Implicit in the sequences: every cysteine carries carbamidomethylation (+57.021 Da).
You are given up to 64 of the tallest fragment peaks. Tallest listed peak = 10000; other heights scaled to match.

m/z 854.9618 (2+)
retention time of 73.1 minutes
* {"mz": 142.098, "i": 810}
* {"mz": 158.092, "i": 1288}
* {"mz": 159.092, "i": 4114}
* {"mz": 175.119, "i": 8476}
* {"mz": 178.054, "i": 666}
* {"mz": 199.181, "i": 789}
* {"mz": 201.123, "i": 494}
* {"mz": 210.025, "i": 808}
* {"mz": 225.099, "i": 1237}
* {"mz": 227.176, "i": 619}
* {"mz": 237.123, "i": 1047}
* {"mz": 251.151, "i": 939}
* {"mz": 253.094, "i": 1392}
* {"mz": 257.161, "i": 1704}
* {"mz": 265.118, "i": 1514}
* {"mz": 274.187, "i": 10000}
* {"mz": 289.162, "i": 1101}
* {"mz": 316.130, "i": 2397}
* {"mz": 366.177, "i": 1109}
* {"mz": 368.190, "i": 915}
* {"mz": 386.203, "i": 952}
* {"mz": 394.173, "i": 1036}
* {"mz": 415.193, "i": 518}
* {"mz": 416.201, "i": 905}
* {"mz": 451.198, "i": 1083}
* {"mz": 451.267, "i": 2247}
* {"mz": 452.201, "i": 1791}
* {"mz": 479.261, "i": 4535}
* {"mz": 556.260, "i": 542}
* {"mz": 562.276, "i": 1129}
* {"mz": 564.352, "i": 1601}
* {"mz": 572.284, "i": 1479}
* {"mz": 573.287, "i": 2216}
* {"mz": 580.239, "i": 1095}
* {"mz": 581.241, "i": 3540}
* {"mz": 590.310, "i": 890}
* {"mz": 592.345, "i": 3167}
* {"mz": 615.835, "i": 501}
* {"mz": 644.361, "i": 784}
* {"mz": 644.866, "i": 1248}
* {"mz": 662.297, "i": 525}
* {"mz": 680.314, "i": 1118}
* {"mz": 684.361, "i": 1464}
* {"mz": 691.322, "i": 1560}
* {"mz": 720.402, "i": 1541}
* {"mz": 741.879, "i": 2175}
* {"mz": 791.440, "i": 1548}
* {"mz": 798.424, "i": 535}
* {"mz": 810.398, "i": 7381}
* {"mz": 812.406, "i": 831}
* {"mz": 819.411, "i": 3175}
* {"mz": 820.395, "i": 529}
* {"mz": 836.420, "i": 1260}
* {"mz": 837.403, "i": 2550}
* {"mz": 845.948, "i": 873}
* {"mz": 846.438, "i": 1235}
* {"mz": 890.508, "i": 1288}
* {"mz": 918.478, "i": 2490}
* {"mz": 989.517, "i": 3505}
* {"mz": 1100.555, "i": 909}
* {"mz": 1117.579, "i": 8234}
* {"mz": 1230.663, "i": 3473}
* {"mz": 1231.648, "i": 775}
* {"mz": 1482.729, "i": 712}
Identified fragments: {"y1-NH3": 158.09, "y1": 175.12, "a2": 199.18, "internal-DH-CO": 225.10, "b2": 227.18, "internal-HI": 251.15, "internal-DH": 253.09, "y3": 289.16, "internal-IDH": 366.18, "a4": 451.27, "b4": 479.26, "y5": 562.28, "a5": 564.35, "b5": 592.35, "y11²⁺": 615.84, "y12²⁺": 684.36, "y6": 691.32, "b6": 720.40, "y13²⁺": 741.88, "b7": 791.44, "y14²⁺": 798.42, "y7": 819.41, "precursor-H2O²⁺": 845.95, "b8": 890.51, "y8": 918.48, "y9": 989.52, "y10-NH3": 1100.56, "y10": 1117.58, "y11": 1230.66}
Best match: IIDHIQAVKECIGGR
Assignment confidence: confident
Runners-up: none
Modified residues: only the fixed ones
Molecular formula: C73H125N23O22S
Matched intensity: 51%
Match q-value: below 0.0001
Measured neutral mass: 1707.909 Da
Residues the ladder does not order: C11-I12

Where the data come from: The study covers Leishmania tarentolae and Trypanosoma cruzi cruzi. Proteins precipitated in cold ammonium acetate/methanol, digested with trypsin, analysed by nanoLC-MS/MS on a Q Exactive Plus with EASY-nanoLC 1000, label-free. Protein digestion was performed with trypsin. Fragmentation technique: HCD.